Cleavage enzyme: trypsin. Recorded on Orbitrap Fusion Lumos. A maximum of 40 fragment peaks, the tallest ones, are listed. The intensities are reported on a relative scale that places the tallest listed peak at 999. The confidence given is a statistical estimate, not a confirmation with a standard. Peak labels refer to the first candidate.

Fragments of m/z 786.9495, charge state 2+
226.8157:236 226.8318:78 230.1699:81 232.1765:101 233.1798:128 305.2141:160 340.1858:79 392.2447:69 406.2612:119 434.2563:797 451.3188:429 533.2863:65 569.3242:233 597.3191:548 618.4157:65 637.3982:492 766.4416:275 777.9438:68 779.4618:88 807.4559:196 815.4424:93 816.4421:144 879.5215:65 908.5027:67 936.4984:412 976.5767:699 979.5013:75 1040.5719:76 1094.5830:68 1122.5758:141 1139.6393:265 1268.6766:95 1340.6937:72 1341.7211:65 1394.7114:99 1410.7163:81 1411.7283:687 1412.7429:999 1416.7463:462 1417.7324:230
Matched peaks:
451.3188,y1 +K(tmtpro)
637.3982,y2 +W
766.4416,y3 +E
879.5215,y4 +L
976.5767,y5 +P
1139.6393,y6 +Y
434.2563,b1 +(tmtpro)-E
597.3191,b2 +Y
807.4559,b4 +PL
936.4984,b5 +E
1122.5758,b6 +W
406.2612,a1
569.3242,a2
779.4618,a4
908.5027,a5
1094.5830,a6
777.9438,precursor-H2O 2+
340.1858,internal PLE
305.2141,cleaved tag
Proposed sequence: (tmtpro)-EYPLEWK(tmtpro)
Confidence in the match: near certain
Modified residues: a TMTpro tag on the N-terminus and a TMTpro tag on K7
Formula: C63[13C]14H115N11[15N]4O19
Error: -0.0 ppm
Matched intensity: 57%
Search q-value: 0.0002
Neutral mass: 1571.884 Da